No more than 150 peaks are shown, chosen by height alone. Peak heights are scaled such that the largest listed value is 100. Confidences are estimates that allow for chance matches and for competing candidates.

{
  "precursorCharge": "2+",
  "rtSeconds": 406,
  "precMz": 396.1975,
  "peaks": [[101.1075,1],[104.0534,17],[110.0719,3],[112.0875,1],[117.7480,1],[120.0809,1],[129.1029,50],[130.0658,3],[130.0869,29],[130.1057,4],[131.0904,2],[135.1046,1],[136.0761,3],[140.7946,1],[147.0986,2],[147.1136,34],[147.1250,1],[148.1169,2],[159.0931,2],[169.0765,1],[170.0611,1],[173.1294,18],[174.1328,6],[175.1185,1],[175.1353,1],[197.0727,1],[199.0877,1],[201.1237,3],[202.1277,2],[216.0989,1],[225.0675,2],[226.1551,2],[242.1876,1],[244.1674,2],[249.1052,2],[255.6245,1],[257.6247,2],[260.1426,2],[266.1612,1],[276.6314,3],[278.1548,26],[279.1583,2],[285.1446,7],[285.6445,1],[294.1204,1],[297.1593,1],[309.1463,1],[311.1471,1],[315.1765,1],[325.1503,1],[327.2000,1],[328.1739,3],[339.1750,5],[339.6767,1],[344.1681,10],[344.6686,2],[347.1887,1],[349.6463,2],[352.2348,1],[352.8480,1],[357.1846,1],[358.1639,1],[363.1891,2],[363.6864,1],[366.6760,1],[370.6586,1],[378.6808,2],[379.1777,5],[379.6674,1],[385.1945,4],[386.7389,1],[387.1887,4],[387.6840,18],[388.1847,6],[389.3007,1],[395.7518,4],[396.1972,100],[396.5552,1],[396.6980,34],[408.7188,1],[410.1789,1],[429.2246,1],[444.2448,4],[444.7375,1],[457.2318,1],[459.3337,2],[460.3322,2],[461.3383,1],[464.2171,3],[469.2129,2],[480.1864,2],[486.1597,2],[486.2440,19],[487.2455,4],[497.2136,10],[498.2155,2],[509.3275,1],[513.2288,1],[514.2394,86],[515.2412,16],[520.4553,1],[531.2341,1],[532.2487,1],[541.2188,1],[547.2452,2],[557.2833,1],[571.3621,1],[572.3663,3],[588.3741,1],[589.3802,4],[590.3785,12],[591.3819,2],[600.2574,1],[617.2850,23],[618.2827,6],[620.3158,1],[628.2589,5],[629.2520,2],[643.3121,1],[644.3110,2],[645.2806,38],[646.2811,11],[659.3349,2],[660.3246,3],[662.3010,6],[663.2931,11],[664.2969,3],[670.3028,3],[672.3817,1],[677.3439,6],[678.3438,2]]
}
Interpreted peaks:
y1	147.11
y2	278.15
y4	464.22
y5	620.32
y6	677.34
y6++	339.18
b3	328.17
b4	385.19
b5	514.24
b5++	257.62
b6	645.28
y1-H2O	129.10
y1-NH3	130.09
y2-H2O	260.14
y6-H2O	659.33
b3-NH3	311.15
b5-NH3	497.21
b6-NH3	628.26
a5	486.24
a6	617.29
prec-H2O++	387.19
prec-NH3++	387.68
prec++	396.20
K immonium	101.11
M immonium	104.05
R-NH3 immonium	112.09
y1-H2O iso1	130.11
y1-NH3 iso1	131.09
y1 iso1	148.12
y2 iso1	279.16
y6++ iso1	339.68
prec-NH3++ iso1	388.18
prec++ iso1	396.70
a5 iso1	487.25
b5-NH3 iso1	498.22
b5 iso1	515.24
a6 iso1	618.28
b6 iso1	646.28
y6 iso1	678.34
Rank 1: NGRGEMK (prob. 99%)
Modifications: none
Formula: C30H54N12O11S
Mass error: +6.2 ppm
Share of listed intensity explained: 74%
Source protein: Dimethyl sulfoxide reductase DmsA (DEACI_1722, A0A8S0WHC7)
Residues: 750-756
Protein's organism: Acididesulfobacillus acetoxydans
Measured neutral mass: 790.380 Da

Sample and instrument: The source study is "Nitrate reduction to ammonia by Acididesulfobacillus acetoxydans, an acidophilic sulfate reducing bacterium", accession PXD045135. The analysed material came from Acididesulfobacillus acetoxydans. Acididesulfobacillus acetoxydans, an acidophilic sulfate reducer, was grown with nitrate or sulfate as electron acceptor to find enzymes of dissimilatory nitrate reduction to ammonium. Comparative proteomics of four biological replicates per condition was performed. Sample details: strain: DSM 29876; material: cells; medium: anoxic basal medium with glycerol and yeast extract; time: mid-exponential phase; treatment: nitrate as electron acceptor (20 mM nitrate). Protease for the digest: trypsin. Acquired on Orbitrap Exploris 480 with HCD.